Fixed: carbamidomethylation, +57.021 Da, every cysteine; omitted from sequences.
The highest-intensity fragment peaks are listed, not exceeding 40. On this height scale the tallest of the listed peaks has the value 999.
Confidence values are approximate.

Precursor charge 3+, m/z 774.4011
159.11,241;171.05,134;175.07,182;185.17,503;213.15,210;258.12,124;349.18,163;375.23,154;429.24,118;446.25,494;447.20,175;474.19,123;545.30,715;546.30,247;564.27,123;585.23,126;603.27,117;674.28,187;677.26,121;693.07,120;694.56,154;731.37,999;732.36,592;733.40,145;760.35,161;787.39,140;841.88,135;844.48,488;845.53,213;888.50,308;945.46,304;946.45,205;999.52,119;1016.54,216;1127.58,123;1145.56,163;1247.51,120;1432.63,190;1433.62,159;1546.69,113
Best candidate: VITNPNHIEDNETLWVGTIR
Posterior probability: 99%
PTMs: none
Chemical formula: C102H161N29O33
Error: +0.1 ppm
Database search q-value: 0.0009
Protein match: Carbohydrate-selective porin OprB (Tery_4465, Q10WC2)
Species: Trichodesmium erythraeum
Specificity: one end was not made by the enzyme
Fragment assignments: 159.11: imm(W), 175.07: y1, 185.17: a2, 213.15: b2, 429.24: y4-NH3, 446.25: y4, 447.20: y4 13C, 545.30: y5, 546.30: y5 13C, 731.37: y6, 732.36: y6 13C, 841.88: y14²⁺, 844.48: y7, 845.53: y7 13C, 945.46: y8, 946.45: y8 13C, 1247.51: b11, 1432.63: y12, 1433.62: y12 13C

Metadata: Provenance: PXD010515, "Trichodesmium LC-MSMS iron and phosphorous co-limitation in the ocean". The sample was prepared from Trichodesmium erythraeum IMS101. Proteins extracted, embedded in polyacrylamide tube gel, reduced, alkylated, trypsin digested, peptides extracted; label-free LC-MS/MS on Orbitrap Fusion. Recorded for this sample: strain: IMS101. The protein sample was treated with trypsin for digestion. Instrument of acquisition: Orbitrap Fusion. The fragment scans are low resolution (about ±0.5 m/z).